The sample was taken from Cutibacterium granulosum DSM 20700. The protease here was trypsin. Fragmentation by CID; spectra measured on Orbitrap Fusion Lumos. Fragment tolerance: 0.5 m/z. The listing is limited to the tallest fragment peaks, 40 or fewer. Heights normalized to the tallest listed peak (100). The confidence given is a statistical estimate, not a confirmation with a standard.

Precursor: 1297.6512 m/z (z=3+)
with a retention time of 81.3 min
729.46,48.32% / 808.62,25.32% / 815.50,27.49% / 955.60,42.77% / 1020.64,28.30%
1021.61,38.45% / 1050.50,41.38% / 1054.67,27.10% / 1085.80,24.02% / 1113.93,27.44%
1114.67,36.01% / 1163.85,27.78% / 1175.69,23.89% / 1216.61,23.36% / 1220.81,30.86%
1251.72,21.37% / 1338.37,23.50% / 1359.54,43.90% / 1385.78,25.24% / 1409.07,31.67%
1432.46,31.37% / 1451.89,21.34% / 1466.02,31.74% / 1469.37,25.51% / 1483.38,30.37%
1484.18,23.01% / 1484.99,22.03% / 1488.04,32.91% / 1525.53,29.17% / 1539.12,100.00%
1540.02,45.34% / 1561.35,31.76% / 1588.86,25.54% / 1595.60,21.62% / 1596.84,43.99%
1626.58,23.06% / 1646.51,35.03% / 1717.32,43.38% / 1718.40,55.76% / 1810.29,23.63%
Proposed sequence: GIGDDPFIFLVDYLVGAGAGQAHYSGQLQGDGAIVDVR
Estimated confidence: probable, 90%
Formula: C175H264N46O55
Calculated mass: 3889.9275 Da
Error: +1.1 ppm
Cleavages seen: 11 of 37
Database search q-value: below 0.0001
Order taken from the database: G1-D5, P6-F7, F9-L10, D12-L14, A19-D31, G32-R38
Annotation:
y7	729.46
y20++	1021.61
y21++	1050.50
y22++	1085.80
y23++	1113.93
y24++	1163.85
y27++	1359.54
y28++	1409.07
y30++	1539.12
y31++	1595.60
y33++	1717.32
b8	815.50